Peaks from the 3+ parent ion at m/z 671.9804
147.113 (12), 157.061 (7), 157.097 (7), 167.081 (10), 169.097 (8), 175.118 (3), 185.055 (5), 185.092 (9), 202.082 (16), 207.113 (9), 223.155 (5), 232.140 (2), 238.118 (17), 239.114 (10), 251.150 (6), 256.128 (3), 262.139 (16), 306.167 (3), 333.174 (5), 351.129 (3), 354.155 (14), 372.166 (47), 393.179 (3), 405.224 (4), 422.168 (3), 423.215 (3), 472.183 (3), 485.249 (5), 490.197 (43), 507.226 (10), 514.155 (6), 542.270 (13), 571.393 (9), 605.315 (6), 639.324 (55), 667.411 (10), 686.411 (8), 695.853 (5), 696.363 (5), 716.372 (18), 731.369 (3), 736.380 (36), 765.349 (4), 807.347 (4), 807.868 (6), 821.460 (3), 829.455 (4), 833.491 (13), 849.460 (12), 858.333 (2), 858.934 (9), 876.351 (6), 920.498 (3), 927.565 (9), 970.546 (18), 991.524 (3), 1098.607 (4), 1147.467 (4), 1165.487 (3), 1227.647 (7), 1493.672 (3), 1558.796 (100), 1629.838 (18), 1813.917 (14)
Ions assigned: y1+ (147.113) | y2+ (262.139) | y3+ (393.179) | y4+ (507.226) | y10+ (1165.487) | y14++ (765.349) | b3+ (372.166) | b4+ (485.249) | b5+ (542.270) | b6+ (639.324) | b7+ (736.380) | b8+ (849.460) | b9+ (920.498) | b10+ (991.524) | y4-NH3+ (490.197) | y10-H2O+ (1147.467) | b3-H2O+ (354.155) | a2+ (207.113) | a8+ (821.460) | internal-HI-CO (223.155) | internal-HI (251.150) | internal-HIGP (405.224)
Putative peptide: AYHIGPPLAAESYLNMDK plus an aluminium ion in place of three protons (+23.958 Da), site not determined (90%)
Species: Caenorhabditis elegans; Observed mass: 2012.919 Da

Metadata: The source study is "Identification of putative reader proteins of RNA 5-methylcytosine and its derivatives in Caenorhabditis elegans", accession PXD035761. Biological source: Caenorhabditis elegans. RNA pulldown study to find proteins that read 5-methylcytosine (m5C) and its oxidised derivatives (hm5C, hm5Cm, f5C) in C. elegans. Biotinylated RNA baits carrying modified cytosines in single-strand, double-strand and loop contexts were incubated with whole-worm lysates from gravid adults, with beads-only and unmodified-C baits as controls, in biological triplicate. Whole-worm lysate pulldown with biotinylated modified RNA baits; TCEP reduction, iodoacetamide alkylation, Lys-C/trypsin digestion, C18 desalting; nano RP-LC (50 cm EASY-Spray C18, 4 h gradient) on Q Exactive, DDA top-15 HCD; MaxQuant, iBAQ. Sample conditions: material: whole worm lysate, RNA bait pulldown; time: gravid adult; medium: NGM plates with E. coli HB101. Enzyme used for proteolysis: trypsin. Measurements were performed with Q Exactive as the instrument. Fragments with a clear isotope pattern were recalculated as singly charged ions.